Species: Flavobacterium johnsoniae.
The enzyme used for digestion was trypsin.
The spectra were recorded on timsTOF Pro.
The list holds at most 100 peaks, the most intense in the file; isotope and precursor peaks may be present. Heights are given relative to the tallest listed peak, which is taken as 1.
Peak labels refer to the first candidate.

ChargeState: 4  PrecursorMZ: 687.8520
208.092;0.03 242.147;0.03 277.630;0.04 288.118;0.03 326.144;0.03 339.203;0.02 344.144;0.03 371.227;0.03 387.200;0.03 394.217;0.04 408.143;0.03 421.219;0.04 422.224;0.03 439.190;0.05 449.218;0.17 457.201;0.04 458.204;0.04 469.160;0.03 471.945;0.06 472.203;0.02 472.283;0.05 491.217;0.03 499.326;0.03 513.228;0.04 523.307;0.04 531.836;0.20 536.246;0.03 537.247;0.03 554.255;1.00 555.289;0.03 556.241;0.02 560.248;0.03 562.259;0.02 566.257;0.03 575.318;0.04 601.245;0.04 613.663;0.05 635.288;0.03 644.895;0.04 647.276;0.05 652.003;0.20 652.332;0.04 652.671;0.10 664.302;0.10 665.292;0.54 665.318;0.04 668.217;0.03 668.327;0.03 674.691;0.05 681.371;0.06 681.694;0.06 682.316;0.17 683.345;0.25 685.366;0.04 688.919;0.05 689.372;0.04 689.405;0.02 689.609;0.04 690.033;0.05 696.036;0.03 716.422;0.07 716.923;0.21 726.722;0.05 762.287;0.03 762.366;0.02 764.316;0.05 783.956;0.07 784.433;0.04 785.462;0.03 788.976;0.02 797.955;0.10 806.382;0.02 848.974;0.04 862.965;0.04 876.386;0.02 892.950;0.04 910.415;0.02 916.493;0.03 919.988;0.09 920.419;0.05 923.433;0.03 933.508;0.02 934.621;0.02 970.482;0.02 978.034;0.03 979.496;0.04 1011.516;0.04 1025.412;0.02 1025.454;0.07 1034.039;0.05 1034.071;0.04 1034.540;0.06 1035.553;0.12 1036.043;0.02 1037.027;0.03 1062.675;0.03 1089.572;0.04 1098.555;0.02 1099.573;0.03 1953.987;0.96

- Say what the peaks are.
  554.255 y5
1953.987 b17
665.292 y6-NH3
683.345 p-H2O++++
531.836 b9++
652.003 b17+++
682.316 y6
449.218 PDVH internal
664.302 y6-H2O
797.955 b14++
919.988 b16++
716.422 b13++
1025.454 y9
1034.540 b18++ M+1
1034.039 b18++
613.663 b16+++
439.190 y4-H2O
277.630 y5++
575.318 b15+++
513.228 y9++
1089.572 b19-NH3++
457.201 y4
652.332 b17+++ M+1
1062.675 b9
408.143 YED internal
499.326 b4
536.246 y5-H2O
371.227 b3
344.144 DDI internal
472.203 DDIQ internal
339.203 PIQ internal
910.415 y8
934.621 b8

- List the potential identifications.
  KIEKPKPIQPQSGYEDDIQPDVHS (high, 99%)

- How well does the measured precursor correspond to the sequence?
  Using the theoretical m/z of 687.8514, one obtains an error of +0.8 ppm.